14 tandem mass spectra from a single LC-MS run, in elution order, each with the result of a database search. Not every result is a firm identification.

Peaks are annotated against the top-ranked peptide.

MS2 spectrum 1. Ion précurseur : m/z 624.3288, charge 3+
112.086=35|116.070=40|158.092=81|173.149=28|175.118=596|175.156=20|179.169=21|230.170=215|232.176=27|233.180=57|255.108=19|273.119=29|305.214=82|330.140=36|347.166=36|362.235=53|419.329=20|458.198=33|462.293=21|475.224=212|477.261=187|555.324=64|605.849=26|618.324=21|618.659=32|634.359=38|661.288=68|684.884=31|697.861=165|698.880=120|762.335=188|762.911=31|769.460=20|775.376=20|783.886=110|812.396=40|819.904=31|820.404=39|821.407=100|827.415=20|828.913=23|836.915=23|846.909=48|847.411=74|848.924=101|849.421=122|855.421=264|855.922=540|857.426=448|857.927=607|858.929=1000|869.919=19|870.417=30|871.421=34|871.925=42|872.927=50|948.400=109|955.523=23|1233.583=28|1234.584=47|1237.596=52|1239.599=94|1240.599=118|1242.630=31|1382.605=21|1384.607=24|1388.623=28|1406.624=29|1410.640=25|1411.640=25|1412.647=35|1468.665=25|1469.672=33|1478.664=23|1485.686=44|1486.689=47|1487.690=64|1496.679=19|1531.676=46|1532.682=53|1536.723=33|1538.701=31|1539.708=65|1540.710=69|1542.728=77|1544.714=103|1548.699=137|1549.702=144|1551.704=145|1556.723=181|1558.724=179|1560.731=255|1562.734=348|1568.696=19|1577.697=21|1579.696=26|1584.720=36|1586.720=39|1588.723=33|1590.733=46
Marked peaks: no assignments
Leading candidate: unassigned
Neutral mass: 1869.965 Da

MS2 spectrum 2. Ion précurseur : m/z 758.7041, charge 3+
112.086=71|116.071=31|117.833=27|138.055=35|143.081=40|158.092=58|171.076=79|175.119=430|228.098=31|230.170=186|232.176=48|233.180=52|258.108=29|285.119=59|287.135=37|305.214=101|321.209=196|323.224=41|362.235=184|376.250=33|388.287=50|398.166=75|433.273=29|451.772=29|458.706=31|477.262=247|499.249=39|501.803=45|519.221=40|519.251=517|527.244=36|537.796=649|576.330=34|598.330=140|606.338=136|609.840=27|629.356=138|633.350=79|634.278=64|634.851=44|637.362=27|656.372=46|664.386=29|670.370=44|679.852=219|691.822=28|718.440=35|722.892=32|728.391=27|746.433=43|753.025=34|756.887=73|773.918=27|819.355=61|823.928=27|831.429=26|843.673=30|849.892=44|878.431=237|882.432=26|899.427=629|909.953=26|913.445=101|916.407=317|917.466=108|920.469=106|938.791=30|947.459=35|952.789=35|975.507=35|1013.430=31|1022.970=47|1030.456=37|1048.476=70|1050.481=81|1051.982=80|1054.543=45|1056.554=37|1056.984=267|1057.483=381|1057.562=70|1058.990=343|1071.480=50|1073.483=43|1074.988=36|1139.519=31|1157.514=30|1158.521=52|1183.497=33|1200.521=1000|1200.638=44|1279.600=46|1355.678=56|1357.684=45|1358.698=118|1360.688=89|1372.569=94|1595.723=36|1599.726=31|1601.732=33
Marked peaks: R-NH3 immonium (112.086), int. P[+15.9949]G-CO (143.081), y1-NH3 (158.092), int. P[+15.9949]G (171.076), y1 (175.119), int. QE (258.108), int. P[+15.9949]GN (285.119), y2-NH3 (287.135), intact tag (305.214), b1 (362.235), int. PGQD (398.166), b6++ (451.772), y8++ (458.706), b2 (477.262), y4 (519.251), b8++ (537.796), b3 (576.330), b4 (633.350), y5 (634.278), b11++ (679.852), a5 (718.440), b5 (746.433), precursor-NH3+++ (753.025), b13++ (756.887), y7 (819.355), y16++ (849.892), b15++ (878.431), y17++ (899.427), y8 (916.407), y9-NH3 (1013.430), y9 (1030.456), b8-NH3 (1057.562), y11-NH3 (1183.497), y11 (1200.521), b11 (1358.698), y13 (1372.569)
Leading candidate: [+304.2071]-GDVGIRGDP[+15.9949]GNPGQDSQER [more likely than not, 75%]; else none of these [less likely, 25%]
Neutral mass: 2273.090 Da

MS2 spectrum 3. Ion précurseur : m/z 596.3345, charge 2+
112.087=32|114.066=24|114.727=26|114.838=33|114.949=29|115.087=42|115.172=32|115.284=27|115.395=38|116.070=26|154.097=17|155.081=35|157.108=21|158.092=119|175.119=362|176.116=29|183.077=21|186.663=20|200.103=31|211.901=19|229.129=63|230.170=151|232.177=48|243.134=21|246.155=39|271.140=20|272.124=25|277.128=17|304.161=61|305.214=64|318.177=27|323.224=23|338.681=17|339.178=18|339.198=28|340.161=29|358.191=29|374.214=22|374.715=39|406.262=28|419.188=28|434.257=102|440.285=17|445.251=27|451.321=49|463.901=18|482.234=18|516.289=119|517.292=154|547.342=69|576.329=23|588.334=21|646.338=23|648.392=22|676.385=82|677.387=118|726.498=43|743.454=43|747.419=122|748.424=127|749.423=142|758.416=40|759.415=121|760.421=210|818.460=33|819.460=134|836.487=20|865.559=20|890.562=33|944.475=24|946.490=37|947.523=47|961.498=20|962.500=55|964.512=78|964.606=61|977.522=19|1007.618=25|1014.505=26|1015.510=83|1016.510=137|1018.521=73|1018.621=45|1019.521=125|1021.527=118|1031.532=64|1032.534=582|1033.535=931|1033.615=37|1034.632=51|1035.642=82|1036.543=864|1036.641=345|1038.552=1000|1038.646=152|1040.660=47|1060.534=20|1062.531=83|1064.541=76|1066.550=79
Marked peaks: R-NH3 immonium (112.087), y1-H2O (157.108), y1-NH3 (158.092), y1 (175.119), y2-NH3 (229.129), y2 (246.155), intact tag (305.214), y3 (374.214), a1 (406.262), b1 (434.257), y4 (445.251), y5 (516.289), b2 (547.342), a3 (648.392), b3 (676.385), b4 (747.419), y7 (758.416), b5 (818.460)
Leading candidate: [+304.2071]-ELQ[+0.9840]AAQAR [highly likely, 90%]
Error: -3.0 ppm
Neutral mass: 1190.654 Da

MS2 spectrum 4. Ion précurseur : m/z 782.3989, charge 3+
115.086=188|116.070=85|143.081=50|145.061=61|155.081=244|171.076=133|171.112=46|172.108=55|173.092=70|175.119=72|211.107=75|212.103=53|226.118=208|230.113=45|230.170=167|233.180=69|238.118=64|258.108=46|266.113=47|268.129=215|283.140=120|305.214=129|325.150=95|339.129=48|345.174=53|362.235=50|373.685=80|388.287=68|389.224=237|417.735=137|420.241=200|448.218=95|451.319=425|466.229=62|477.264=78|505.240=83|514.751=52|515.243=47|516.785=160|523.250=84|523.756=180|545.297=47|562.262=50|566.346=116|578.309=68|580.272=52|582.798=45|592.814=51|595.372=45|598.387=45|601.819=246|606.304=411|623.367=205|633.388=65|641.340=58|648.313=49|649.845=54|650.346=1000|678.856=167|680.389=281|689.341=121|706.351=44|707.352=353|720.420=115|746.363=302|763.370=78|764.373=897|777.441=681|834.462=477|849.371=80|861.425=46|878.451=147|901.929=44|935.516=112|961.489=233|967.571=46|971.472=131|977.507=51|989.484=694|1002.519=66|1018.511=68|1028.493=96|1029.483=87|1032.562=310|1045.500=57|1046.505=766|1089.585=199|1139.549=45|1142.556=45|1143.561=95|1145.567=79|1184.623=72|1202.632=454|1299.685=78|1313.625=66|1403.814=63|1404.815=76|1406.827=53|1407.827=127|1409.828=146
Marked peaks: int. SGP[+15.9949] (258.108), int. PGP[+15.9949] (268.129), int. GQP (283.140), intact tag (305.214), b1 (362.235), y1 (451.319), y7++ (516.785), b3 (578.309), y9++ (601.819), y10++ (650.346), b6 (861.425), a8 (1018.511), b8-H2O (1028.493), b8-NH3 (1029.483), y7 (1032.562), b8 (1046.505), b9 (1143.561), y9 (1202.632), y10 (1299.685), b11 (1313.625)
Leading candidate: [+304.2071]-GESGP[+15.9949]P[+15.9949]GQPGP[+15.9949]QGP[+15.9949]P[+15.9949]GP[+15.9949]K[+304.2071] [less likely, 15%]; else [+304.2071]-GESGP[+15.9949]P[+15.9949]GQPP[+15.9949]GQGP[+15.9949]P[+15.9949]GP[+15.9949]K[+304.2071] [less likely, 15%]; else [+304.2071]-GESGP[+15.9949]P[+15.9949]GQP[+15.9949]GPQGP[+15.9949]P[+15.9949]GP[+15.9949]K[+304.2071] [less likely, 5%]; else none of these [more likely than not, 65%]
Neutral mass: 2344.175 Da

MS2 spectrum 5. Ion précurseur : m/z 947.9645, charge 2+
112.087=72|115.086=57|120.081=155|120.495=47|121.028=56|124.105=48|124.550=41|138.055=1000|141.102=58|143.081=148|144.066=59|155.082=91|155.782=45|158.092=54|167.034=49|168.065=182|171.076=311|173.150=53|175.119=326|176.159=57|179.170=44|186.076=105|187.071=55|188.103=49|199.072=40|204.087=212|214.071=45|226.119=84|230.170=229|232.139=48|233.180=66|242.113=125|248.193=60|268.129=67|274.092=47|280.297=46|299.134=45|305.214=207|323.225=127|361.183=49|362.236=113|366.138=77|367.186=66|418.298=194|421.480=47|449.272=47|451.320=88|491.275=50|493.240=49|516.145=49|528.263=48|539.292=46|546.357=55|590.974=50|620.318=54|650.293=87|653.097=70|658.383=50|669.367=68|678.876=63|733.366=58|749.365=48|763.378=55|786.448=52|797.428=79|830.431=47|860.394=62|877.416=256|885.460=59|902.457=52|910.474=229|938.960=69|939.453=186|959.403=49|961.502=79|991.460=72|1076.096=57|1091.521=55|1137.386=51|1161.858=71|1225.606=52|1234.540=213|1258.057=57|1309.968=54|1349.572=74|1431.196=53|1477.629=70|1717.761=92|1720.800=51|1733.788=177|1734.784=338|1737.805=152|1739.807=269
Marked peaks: R-NH3 immonium (112.087), y1-NH3 (158.092), y1 (175.119), intact tag (305.214), b1 (418.298), b2 (546.357), y5 (650.293), y6 (763.378), y7-NH3 (860.394), y7 (877.416), precursor-H2O++ (938.960), precursor-NH3++ (939.453), y8 (991.460), y10 (1234.540), y11 (1349.572), y12 (1477.629), b12 (1720.800)
Leading candidate: [+304.2071]-LQN[+0.9840]NENNISC[+57.0215]VER [highly likely, 95%]
Error: -1.6 ppm
Neutral mass: 1893.914 Da

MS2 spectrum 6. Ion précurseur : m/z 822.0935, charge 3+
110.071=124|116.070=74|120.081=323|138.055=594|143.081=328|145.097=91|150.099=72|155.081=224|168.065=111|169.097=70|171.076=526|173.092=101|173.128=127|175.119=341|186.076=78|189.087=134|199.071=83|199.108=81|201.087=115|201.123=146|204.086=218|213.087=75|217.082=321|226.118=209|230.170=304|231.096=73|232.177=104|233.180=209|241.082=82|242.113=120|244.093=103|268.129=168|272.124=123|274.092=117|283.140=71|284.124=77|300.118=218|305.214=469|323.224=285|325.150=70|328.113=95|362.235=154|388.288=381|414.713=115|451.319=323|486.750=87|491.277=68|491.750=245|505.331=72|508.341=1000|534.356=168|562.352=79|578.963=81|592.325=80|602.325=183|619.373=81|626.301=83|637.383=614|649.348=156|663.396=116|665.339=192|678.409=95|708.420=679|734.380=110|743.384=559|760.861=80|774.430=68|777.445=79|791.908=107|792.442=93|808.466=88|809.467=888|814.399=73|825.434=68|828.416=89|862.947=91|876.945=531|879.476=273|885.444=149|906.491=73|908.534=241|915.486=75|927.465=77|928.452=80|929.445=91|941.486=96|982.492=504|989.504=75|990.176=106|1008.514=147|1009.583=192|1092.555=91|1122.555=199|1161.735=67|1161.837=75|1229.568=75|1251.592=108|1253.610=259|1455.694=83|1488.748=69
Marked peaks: F immonium (120.081), a2 (189.087), b2-H2O (199.071), b2 (217.082), intact tag (305.214), b3-H2O (328.113), y1 (451.319), y2 (508.341), y3-H2O (619.373), b8++ (626.301), y3 (637.383), int. ETK[+304.2071] (663.396), y4 (708.420), int. TK[+304.2071]EN (777.445), y5-NH3 (792.442), y5 (809.467), b5 (879.476), y6 (908.534), b6 (1008.514), y7 (1009.583), b7 (1122.555), b8 (1251.592), b10 (1455.694)
Leading candidate: SEETK[+304.2071]ENEGFTVTAEGK[+304.2071] [almost certain, 99%]
Error: -1.6 ppm
Neutral mass: 2463.259 Da

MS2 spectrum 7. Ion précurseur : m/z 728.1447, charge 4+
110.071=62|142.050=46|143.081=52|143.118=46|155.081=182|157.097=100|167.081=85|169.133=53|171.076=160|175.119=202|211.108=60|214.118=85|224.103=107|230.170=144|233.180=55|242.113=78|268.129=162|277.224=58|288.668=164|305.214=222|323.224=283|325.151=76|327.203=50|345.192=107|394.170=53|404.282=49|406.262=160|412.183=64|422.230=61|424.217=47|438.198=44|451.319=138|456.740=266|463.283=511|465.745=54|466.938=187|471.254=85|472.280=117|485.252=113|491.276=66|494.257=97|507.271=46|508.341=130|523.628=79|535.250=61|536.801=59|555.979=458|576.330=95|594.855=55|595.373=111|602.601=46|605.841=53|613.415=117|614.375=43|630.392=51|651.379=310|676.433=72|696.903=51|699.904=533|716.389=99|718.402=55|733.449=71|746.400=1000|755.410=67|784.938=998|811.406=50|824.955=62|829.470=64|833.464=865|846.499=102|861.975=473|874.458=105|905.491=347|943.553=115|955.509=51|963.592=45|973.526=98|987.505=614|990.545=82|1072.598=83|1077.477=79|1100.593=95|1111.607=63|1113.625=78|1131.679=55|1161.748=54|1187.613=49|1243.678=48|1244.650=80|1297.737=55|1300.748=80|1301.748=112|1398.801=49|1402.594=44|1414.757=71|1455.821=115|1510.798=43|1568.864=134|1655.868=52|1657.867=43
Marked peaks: int. GP[+15.9949]-CO (143.081), int. GP (155.081), int. GP[+15.9949] (171.076), y1 (175.119), int. PP[+15.9949] (211.108), int. GPS-H2O (224.103), int. GPS (242.113), int. P[+15.9949]GP (268.129), intact tag (305.214), int. GPP[+15.9949]G (325.151), b1 (406.262), int. P[+15.9949]GPSG (412.183), int. P[+15.9949]GPP[+15.9949]G (438.198), b2 (463.283), y11+++ (466.938), y13+++ (523.628), int. PP[+15.9949]GPP[+15.9949]G (535.250), y14+++ (555.979), b3 (576.330), y9++ (594.855), y10++ (651.379), y11++ (699.904), a5 (718.402), b5 (746.400), y13++ (784.938), y14-NH3++ (824.955), y14++ (833.464), y15++ (861.975), y16++ (905.491), y6 (963.592), b8 (987.505), y18++ (990.545), a9 (1072.598), b9 (1100.593), y8 (1131.679), b10 (1187.613), b11 (1244.650), y10 (1301.748), y11 (1398.801), y12 (1455.821), y13 (1568.864)
Leading candidate: [+304.2071]-TGP[+15.9949]P[+15.9949]GPSGISGPP[+15.9949]GPP[+15.9949]GPAGK[+304.2071]EGLR [more likely than not, 75%]; else none of these [less likely, 25%]
Neutral mass: 2908.550 Da

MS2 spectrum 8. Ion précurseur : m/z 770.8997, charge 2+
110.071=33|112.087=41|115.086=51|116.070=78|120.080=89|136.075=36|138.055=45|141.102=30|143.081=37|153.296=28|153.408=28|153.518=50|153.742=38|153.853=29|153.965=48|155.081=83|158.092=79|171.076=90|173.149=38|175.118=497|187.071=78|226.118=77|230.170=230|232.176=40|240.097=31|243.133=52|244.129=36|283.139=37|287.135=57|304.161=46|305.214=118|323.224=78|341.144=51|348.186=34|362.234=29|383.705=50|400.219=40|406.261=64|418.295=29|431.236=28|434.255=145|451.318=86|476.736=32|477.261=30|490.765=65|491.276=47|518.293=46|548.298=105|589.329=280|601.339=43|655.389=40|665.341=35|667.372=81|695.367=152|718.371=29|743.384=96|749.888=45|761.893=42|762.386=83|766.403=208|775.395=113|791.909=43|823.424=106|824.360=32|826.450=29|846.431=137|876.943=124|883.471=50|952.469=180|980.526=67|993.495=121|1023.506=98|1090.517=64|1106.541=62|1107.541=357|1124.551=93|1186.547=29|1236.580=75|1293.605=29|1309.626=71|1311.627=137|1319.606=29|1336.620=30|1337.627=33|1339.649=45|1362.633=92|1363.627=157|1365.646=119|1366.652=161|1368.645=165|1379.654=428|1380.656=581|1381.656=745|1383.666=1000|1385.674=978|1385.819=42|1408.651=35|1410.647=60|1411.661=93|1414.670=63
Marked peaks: R-NH3 immonium (112.087), F immonium (120.080), y1-NH3 (158.092), y1 (175.118), y2-NH3 (287.135), y2 (304.161), intact tag (305.214), y3-NH3 (400.219), a1 (406.261), b1 (434.255), y4 (518.293), b2 (548.298), y5 (589.329), a3 (667.372), b3 (695.367), y6 (718.371), precursor-H2O++ (761.893), precursor-NH3++ (762.386), b4 (766.403), y7 (775.395), b5 (823.424), y8 (846.431), b6 (952.469), y9 (993.495), b7 (1023.506), y10-NH3 (1090.517), b8-H2O (1106.541), y10 (1107.541), b8 (1124.551)
Leading candidate: [+304.2071]-ENFAGEATLQ[+0.9840]R [almost certain, 99%]
Error: -0.3 ppm
Neutral mass: 1539.785 Da

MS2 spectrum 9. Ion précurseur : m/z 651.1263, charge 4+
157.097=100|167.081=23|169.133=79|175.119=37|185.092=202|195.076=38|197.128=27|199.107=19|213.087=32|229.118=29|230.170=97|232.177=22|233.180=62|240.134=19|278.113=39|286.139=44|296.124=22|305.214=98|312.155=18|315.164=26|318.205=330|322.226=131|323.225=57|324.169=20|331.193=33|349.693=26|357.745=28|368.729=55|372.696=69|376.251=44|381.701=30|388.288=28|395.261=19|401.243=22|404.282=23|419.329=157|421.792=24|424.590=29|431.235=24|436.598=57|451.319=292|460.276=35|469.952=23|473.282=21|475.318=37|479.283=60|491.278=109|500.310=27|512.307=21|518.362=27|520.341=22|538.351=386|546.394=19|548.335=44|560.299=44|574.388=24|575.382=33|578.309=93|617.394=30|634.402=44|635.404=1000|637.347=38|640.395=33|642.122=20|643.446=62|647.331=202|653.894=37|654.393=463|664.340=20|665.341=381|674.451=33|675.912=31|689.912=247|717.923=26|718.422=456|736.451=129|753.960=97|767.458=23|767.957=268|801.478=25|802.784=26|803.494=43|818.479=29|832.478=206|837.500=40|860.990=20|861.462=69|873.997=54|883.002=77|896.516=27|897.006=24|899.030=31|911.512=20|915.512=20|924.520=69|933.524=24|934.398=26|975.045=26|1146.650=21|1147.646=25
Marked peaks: no assignments
Leading candidate: none found
Neutral mass: 2600.476 Da

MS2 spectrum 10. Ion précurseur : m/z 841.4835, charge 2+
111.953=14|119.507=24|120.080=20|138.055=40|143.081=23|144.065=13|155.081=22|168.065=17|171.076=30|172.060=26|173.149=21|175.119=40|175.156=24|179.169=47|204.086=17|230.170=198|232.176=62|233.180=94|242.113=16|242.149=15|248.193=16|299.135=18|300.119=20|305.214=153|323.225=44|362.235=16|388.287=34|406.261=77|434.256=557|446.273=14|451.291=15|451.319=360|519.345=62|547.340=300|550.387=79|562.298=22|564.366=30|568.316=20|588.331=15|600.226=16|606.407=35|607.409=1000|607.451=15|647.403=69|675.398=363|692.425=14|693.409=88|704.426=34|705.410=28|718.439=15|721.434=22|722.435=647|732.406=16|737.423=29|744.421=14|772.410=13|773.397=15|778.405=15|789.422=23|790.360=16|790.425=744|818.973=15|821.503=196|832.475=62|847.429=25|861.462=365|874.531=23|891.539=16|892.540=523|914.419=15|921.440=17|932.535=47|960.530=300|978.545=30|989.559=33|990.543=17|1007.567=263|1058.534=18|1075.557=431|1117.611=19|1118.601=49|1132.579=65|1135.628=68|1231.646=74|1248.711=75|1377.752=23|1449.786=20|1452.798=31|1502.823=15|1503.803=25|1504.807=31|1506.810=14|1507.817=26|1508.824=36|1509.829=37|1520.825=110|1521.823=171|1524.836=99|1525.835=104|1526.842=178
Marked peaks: int. IQ (242.149), intact tag (305.214), a1 (406.261), b1 (434.256), y1 (451.319), a2 (519.345), b2 (547.340), y2 (550.387), y8++ (568.316), y3 (607.409), a3 (647.403), b3 (675.398), y4-H2O (704.426), y4-NH3 (705.410), y4 (722.435), b4-H2O (772.410), b4-NH3 (773.397), b4 (790.425), y5 (821.503), precursor-H2O++ (832.475), b5 (861.462), y6 (892.540), a6 (932.535), b6 (960.530), y7-NH3 (990.543), y7 (1007.567), b7-NH3 (1058.534), b7 (1075.557), y8-NH3 (1118.601), b8 (1132.579), y8 (1135.628), b9 (1231.646), y9 (1248.711)
Leading candidate: [+304.2071]-EIQN[+0.9840]AVN[+0.9840]GVK[+304.2071] [almost certain, 99%]
Error: -1.1 ppm
Neutral mass: 1680.952 Da

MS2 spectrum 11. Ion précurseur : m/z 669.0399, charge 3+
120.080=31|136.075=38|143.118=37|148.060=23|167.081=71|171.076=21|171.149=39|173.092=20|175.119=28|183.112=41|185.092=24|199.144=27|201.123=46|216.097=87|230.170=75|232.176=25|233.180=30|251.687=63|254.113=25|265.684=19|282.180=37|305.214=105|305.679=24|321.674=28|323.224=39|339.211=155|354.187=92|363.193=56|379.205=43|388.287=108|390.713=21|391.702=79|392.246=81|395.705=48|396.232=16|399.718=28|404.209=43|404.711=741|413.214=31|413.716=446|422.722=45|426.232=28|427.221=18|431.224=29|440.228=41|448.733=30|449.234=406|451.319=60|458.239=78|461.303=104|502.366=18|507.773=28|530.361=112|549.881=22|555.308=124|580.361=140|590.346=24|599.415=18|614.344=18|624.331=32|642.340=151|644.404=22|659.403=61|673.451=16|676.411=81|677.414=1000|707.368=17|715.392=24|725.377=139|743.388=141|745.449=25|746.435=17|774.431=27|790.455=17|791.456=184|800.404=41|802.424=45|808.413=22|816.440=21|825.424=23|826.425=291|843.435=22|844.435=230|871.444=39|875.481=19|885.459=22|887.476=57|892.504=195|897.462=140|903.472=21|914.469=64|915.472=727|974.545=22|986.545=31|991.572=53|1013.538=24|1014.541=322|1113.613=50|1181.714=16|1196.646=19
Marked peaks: Y immonium (136.075), y1 (148.060), int. VV-CO (171.149), int. TA (173.092), int. VT-H2O (183.112), int. VV (199.144), int. VT (201.123), int. TN (216.097), intact tag (305.214), y3++ (339.211), b1 (392.246), y4++ (396.232), int. PK[+304.2071]-CO (502.366), int. PK[+304.2071] (530.361), b2 (555.308), y2 (580.361), a3 (614.344), b3-H2O (624.331), b3 (642.340), int. NPK[+304.2071] (644.404), y3-H2O (659.403), y3 (677.414), a4 (715.392), b4-H2O (725.377), b4 (743.388), int. TNPK[+304.2071] (745.449), y4-NH3 (774.431), y4 (791.456), a5 (816.440), b5-H2O (826.425), b5 (844.435), y5-NH3 (875.481), a6 (887.476), y5 (892.504), b6-H2O (897.462), b6 (915.472), y6-NH3 (974.545), a7 (986.545), y6 (991.572), b7 (1014.541), b8 (1113.613), b9-H2O (1196.646)
Leading candidate: [+304.2071]-SYSTTAVVTNPK[+304.2071]E [almost certain, 99%]
Error: -2.3 ppm
Neutral mass: 2004.098 Da

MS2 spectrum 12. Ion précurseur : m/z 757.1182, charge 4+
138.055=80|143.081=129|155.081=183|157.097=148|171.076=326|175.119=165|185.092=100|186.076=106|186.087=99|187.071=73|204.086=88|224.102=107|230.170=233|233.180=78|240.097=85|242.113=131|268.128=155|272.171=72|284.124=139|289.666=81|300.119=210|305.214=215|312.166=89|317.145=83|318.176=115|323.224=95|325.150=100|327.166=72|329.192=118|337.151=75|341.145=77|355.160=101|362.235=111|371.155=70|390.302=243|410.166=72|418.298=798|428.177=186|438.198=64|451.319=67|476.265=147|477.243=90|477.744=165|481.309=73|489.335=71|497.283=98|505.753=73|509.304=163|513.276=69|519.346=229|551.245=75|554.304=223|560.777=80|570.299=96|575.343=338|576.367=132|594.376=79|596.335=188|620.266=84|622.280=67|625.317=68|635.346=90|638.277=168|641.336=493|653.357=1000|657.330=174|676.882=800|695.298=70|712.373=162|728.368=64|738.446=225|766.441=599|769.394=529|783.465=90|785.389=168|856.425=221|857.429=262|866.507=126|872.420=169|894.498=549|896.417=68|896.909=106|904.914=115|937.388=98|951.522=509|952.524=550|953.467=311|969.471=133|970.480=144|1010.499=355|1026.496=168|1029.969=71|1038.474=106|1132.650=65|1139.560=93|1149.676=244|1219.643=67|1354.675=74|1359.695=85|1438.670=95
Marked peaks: y1 (175.119), int. GPS-H2O (224.102), int. GPS (242.113), int. P[+15.9949]GP (268.128), y2 (272.171), int. GP[+15.9949]P[+15.9949] (284.124), int. P[+15.9949]GE (300.119), intact tag (305.214), y3-NH3 (312.166), int. GPP[+15.9949]G (325.150), y3 (329.192), int. GP[+15.9949]P[+15.9949]G (341.145), int. PP[+15.9949]GS (355.160), b1 (362.235), int. P[+15.9949]GSP[+15.9949] (371.155), int. P[+15.9949]GEQ (428.177), int. P[+15.9949]GPP[+15.9949]G (438.198), y11++ (477.243), a2 (481.309), y5 (497.283), y12++ (505.753), b2 (509.304), int. P[+15.9949]P[+15.9949]GPP[+15.9949]G (551.245), y6 (554.304), y13-H2O++ (560.777), b3 (596.335), b4-H2O (635.346), y7 (641.336), b4 (653.357), y8 (712.373), a5 (738.446), b5 (766.441), y9 (769.394), y10 (856.425), a6 (866.507), b6 (894.498), y20++ (896.417), b7 (951.522), b7 isotope (952.524), y12 (1010.499)
Leading candidate: [+304.2071]-GFSGLQGP[+15.9949]P[+15.9949]GPP[+15.9949]GSP[+15.9949]GEQGPSGASGPAGPR [about even, 50%]; else [+304.2071]-GFSGLQGPP[+15.9949]GP[+15.9949]P[+15.9949]GSP[+15.9949]GEQGPSGASGPAGPR [less likely, 15%]; else none of these [less likely, 35%]
Localization is not certain.
Neutral mass: 3024.444 Da

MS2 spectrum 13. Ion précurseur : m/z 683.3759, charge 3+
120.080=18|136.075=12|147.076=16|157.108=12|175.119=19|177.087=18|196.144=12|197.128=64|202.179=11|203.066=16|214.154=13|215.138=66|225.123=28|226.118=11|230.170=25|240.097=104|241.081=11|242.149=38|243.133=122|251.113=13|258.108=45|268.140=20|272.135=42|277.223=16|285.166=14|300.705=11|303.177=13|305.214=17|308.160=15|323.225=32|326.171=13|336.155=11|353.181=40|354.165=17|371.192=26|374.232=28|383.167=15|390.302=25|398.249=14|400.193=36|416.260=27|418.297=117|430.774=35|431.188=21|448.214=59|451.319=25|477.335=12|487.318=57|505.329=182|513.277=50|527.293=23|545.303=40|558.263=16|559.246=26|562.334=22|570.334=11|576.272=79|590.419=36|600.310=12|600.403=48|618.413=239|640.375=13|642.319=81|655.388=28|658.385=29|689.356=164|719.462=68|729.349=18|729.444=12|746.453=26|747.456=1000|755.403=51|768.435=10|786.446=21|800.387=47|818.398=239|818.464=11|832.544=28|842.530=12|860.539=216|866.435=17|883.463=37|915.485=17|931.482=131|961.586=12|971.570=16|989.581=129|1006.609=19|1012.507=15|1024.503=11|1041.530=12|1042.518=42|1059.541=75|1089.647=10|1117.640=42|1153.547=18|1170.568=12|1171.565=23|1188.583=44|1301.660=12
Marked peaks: y2 (177.087), int. DS (203.066), int. QL-CO (214.154), int. LE-CO (215.138), int. LE-H2O (225.123), int. EQ-H2O (240.097), int. QL (242.149), int. LE (243.133), int. EQ (258.108), int. RD (272.135), int. QR (285.166), intact tag (305.214), int. IEQ-H2O (353.181), int. IEQ (371.192), a1 (390.302), int. LQR (398.249), int. QRD (400.193), b1 (418.297), y4-NH3 (431.188), y4 (448.214), a2 (477.335), b2-H2O (487.318), b2 (505.329), int. LQRD (513.277), int. ELQR (527.293), y5-H2O (558.263), y5-NH3 (559.246), y5 (576.272), a3 (590.419), b3-H2O (600.403), b3 (618.413), y6 (689.356), a4 (719.462), b4-H2O (729.444), b4 (747.456), y7-H2O (800.387), y7 (818.398), a5 (832.544), b5-H2O (842.530), b5 (860.539), y8 (931.482), a6 (961.586), b6-H2O (971.570), b6 (989.581), y9-H2O (1041.530), y9-NH3 (1042.518), y9 (1059.541), a7 (1089.647), b7 (1117.640), y10-H2O (1170.568), y10-NH3 (1171.565), y10 (1188.583), y11 (1301.660)
Leading candidate: [+304.2071]-LSLEIEQLELQRDSA [almost certain, 99%]
Error: -3.1 ppm
Neutral mass: 2047.106 Da

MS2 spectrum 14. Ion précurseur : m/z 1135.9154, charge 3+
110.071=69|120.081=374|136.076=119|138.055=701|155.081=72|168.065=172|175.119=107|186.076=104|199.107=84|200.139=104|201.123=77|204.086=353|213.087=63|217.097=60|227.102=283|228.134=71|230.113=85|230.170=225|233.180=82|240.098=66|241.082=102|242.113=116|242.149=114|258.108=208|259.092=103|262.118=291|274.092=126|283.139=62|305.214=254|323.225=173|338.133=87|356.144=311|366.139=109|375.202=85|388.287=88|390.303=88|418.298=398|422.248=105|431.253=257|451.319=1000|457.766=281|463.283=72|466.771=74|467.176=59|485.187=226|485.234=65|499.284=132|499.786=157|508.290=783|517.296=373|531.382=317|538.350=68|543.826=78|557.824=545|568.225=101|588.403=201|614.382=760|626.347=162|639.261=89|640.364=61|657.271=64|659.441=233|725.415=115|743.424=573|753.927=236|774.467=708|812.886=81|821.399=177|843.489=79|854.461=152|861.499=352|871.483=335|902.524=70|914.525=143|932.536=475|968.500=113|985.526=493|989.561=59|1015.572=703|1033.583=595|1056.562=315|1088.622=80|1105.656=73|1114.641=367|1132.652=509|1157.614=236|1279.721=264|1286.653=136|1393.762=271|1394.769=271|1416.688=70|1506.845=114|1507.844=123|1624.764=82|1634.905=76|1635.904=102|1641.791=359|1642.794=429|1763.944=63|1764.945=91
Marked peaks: F immonium (120.081), Y immonium (136.076), int. EP-CO (199.107), int. NI-CO (200.139), int. TV (201.123), int. EP (227.102), int. NI (228.134), int. QE-CO (230.113), int. QE-H2O (240.098), int. EE-H2O (241.082), int. IQ (242.149), int. QE (258.108), int. EE (259.092), int. FN (262.118), intact tag (305.214), int. EPE-H2O (338.133), int. EPE (356.144), int. FNI (375.202), a1 (390.303), b1 (418.298), y1 (451.319), int. EPEE (485.187), int. NIQE (485.234), b2 (531.382), b3 (588.403), y2 (614.382), int. PEEETA (657.271), b4 (659.441), y3-H2O (725.415), y3 (743.424), b5 (774.467), y11-NH3++ (812.886), y11++ (821.399), b6-H2O (843.489), y4-NH3 (854.461), b6 (861.499), y4 (871.483), b7-H2O (914.525), b7 (932.536), y5-NH3 (968.500), y5 (985.526), b8-H2O (1015.572), b8 (1033.583), y6 (1056.562), b9-H2O (1114.641), b9 (1132.652), y7 (1157.614), b10 (1279.721), y8 (1286.653), b11 (1393.762), b11 isotope (1394.769), b12 (1506.845), b12 isotope (1507.844), y11-NH3 (1624.764), b13 (1634.905), b13 isotope (1635.904), y11 (1641.791), y11 isotope (1642.794), b14 (1763.944), b14 isotope (1764.945)
Leading candidate: [+304.2071]-LLGADSATVFNIQEPEEETANQEYK[+304.2071] selected as M+1 [almost certain, 99%]
Neutral mass: 3404.724 Da (M+1 peak)

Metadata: Species: Homo sapiens. Proteolysis was carried out with trypsin. Run on Orbitrap Exploris 480, fragmented with HCD.